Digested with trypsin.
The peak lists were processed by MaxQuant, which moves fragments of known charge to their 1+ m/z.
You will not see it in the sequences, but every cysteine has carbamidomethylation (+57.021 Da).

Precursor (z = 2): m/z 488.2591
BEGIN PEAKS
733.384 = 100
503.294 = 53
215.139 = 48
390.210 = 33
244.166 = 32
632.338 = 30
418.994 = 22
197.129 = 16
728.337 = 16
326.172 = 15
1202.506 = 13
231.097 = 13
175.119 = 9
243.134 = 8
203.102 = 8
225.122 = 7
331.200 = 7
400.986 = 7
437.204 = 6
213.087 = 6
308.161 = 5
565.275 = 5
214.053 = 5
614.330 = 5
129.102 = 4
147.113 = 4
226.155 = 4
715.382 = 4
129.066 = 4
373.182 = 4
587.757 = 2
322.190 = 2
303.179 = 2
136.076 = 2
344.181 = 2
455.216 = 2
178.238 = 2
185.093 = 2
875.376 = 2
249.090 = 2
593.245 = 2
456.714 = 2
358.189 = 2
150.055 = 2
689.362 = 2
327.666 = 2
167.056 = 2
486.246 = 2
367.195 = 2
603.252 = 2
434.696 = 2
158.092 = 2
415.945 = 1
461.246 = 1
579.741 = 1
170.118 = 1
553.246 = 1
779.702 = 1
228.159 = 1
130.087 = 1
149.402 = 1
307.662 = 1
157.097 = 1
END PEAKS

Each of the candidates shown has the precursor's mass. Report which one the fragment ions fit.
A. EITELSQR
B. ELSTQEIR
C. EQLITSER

A, i.e. EITELSQR. b and y ions with a match: 9 for A, 4 for B and 1 for C.

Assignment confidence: 99%
Peak identities: 733.384 y6, 503.294 y4, 215.139 a2, 390.210 y3, 632.338 y5, 326.172 b3-H2O, 231.097 TE internal, 175.119 y1, 243.134 b2, 203.102 TE-CO internal, 225.122 b2-H2O, 213.087 TE-H2O internal, 308.161 y5-NH3++, 614.330 y5-H2O, 373.182 y3-NH3, 303.179 y2, 344.181 b3, 455.216 b4-H2O, 358.189 y6-H2O++, 367.195 y6++, 158.092 y1-NH3